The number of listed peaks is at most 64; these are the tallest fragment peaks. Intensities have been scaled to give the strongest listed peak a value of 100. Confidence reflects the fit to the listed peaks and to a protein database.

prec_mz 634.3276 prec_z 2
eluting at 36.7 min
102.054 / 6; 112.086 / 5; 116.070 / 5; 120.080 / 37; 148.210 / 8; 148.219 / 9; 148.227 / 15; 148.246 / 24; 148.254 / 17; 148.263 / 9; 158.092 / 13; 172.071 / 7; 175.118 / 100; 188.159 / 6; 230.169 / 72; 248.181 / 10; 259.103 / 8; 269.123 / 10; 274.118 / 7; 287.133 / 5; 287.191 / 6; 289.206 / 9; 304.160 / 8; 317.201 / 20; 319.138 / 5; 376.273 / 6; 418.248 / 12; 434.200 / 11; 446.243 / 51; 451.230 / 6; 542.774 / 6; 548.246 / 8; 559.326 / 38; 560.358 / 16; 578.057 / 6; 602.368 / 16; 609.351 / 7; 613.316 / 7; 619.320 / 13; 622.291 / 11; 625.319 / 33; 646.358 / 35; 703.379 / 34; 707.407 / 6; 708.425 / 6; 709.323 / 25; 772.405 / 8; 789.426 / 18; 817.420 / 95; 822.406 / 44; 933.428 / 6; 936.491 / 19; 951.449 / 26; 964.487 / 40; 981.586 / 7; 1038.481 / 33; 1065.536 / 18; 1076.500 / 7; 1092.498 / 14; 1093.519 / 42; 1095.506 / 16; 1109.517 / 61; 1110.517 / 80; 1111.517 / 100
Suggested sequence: [TMT6plex]-SELSGNFER (confidence 99%)
Formula: C51[13C]4H87N14[15N]O19; Cleavages seen: 8 of 8; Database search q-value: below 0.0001; Neutral mass: 1266.641 Da; Order not shown by the fragments: none
Assigned peaks: 175.118 -> y1, 304.160 -> y2, 451.230 -> y3, 622.291 -> y5, 709.323 -> y6, 822.406 -> y7, 951.449 -> y8, 317.201 -> b1, 446.243 -> b2, 559.326 -> b3, 646.358 -> b4, 703.379 -> b5, 817.420 -> b6, 964.487 -> b7, 158.092 -> y1-NH3, 287.133 -> y2-NH3, 434.200 -> y3-NH3, 548.246 -> y4-NH3, 1076.500 -> b8-NH3, 289.206 -> a1, 418.248 -> a2, 789.426 -> a6, 936.491 -> a7, 625.319 -> p-H2O^2, 172.071 -> internal GN, 259.103 -> internal SGN, 319.138 -> internal GNF, 102.054 -> imm. E, 112.086 -> imm. R-NH3, 120.080 -> imm. F, 230.169 -> tag ion

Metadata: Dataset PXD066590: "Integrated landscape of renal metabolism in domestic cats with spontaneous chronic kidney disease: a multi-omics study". Material from Felis catus was analysed. The peptides come from proteins digested with trypsin. What were the spectra measured on? Orbitrap Fusion Lumos.